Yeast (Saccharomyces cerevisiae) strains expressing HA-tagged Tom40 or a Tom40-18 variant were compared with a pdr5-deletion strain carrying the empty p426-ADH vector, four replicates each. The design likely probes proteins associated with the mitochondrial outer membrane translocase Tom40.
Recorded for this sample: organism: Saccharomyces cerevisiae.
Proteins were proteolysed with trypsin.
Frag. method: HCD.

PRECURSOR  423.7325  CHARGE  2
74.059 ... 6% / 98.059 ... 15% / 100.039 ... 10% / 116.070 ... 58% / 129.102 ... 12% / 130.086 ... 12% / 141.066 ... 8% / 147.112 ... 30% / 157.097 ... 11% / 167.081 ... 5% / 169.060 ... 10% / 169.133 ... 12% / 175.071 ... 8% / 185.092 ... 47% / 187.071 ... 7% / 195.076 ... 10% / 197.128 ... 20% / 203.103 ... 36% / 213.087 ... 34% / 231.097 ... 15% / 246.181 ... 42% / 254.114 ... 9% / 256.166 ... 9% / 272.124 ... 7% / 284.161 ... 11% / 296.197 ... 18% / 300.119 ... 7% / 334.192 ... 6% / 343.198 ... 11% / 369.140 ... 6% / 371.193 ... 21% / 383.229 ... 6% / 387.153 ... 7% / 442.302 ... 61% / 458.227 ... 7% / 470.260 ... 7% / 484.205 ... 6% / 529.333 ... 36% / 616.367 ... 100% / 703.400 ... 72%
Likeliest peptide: (ac)-TSSSPVVK [probable, 85%]
Chemical formula: C36H63N9O14
Calculated mass: 845.4494 Da
Share of listed intensity explained: 90%
Cleavages seen: 6 of 7
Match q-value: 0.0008
Precursor neutral mass: 845.450 Da
Residues the ladder does not order: P5-V6
Annotated peaks: 616.367 -> y6; 703.400 -> y7; 442.302 -> y4; 116.070 -> a1; 185.092 -> internal-SP; 246.181 -> y2; 529.333 -> y5; 203.103 -> a2; 213.087 -> b2-18; 147.112 -> y1; 371.193 -> internal-SSPV; 197.128 -> internal-PV; 296.197 -> internal-PVV; 231.097 -> b2; 129.102 -> y1-18; 130.086 -> y1-17; 169.133 -> internal-PV-28; 157.097 -> internal-SP-28; 284.161 -> internal-SPV; 343.198 -> y7-18^2; 254.114 -> internal-SSP-18; 256.166 -> y5-18^2; 175.071 -> internal-SS; 387.153 -> b4-18; 272.124 -> internal-SSP; 300.119 -> b3-18; 484.205 -> b5-18; 74.059 -> immonium T; 383.229 -> internal-SPVV; 167.081 -> internal-SP-18